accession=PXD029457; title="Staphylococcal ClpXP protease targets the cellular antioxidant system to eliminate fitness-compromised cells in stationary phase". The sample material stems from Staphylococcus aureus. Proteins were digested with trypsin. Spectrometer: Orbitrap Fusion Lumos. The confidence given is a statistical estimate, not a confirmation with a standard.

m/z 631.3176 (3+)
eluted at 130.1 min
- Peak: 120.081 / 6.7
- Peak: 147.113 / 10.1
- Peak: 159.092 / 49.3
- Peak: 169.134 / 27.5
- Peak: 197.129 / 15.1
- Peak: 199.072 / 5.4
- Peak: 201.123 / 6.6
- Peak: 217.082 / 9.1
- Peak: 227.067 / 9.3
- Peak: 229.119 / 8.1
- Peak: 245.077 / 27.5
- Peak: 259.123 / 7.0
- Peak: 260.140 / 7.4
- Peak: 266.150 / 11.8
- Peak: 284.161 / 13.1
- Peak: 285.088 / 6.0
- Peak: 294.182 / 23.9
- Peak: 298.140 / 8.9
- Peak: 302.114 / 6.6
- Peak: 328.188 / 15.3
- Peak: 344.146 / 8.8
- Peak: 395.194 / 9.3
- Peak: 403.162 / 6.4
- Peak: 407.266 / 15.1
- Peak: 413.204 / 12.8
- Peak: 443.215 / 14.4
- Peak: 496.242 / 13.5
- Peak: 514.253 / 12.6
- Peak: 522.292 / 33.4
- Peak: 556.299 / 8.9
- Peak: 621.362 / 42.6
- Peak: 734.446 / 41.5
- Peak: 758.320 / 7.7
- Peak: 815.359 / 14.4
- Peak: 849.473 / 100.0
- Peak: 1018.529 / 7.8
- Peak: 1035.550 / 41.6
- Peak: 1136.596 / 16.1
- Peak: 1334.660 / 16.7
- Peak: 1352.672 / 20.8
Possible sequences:
1) EDVPVSETWDLVDLFK	99%
Mods: none
Elemental formula: C87H130N18O29
Precursor mass error: +3.1 ppm
Share of listed intensity explained: 88%
Bond coverage: 12 of 15
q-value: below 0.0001
Observed mass: 1890.931 Da
Residues whose order the peaks leave open: E1-D2, P4-V5, S6-E7
Fragment assignments: y7 at 849.473 | Imm-W at 159.092 | y5 at 621.362 | y8 at 1035.550 | y6 at 734.446 | y4 at 522.292 | b2 at 245.077 | VP-CO internal at 169.134 | y2 at 294.182 | y11 at 1352.672 | y11-H2O at 1334.660 | y9 at 1136.596 | DLV internal at 328.188 | VP internal at 197.129 | y3 at 407.266 | DLVD internal at 443.215 | PVS internal at 284.161 | PVSE internal at 413.204 | PVSET internal at 514.253 | PVS-H2O internal at 266.150 | y1 at 147.113 | b2-H2O at 227.067 | a2 at 217.082 | b3 at 344.146 | DL internal at 229.119 | y8-NH3 at 1018.529 | Imm-F at 120.081 | DL-CO internal at 201.123 | WD internal at 302.114 | TWD internal at 403.162